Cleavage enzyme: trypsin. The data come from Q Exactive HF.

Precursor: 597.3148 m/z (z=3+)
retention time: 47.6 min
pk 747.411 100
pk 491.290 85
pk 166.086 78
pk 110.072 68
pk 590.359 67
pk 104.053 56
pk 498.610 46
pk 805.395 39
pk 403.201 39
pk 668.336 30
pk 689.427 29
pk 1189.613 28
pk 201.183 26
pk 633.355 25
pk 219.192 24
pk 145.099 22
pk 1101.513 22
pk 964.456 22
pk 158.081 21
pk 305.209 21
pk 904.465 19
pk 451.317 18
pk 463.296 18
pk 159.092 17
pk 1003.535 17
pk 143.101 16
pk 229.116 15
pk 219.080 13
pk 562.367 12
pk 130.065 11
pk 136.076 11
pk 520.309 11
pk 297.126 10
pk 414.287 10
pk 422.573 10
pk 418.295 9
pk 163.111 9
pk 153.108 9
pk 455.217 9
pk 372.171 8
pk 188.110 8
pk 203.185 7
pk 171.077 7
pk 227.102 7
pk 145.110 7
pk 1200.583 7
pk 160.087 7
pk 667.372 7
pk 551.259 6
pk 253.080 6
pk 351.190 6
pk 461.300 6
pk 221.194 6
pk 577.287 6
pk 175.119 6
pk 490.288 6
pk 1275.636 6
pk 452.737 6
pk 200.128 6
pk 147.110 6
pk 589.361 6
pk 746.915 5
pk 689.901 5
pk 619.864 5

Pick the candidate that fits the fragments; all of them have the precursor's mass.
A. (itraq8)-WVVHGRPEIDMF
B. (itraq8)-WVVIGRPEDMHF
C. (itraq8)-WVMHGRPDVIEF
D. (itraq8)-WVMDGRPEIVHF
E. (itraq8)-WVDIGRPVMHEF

Answer: A, (itraq8)-WVVHGRPEIDMF. The counts of b and y ions that match are 13 for A, 7 for B, 4 for C, 5 for D and 4 for E.

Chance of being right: 0.99
Peak labels:
b10++: 747.411
b1: 491.290
y1: 166.086
Imm-H: 110.072
b2: 590.359
Imm-M: 104.053
b3: 689.427
b8++: 633.355
y9: 1101.513
y8: 964.456
tag ion: 305.209
a1: 463.296
Imm-W: 159.092
int(ID): 229.116
a2: 562.367
b6++: 520.309
y2: 297.126
int(PEID): 455.217
int(PE): 227.102
y10: 1200.583
y9++: 551.259
int(HGR): 351.190
b9++: 689.901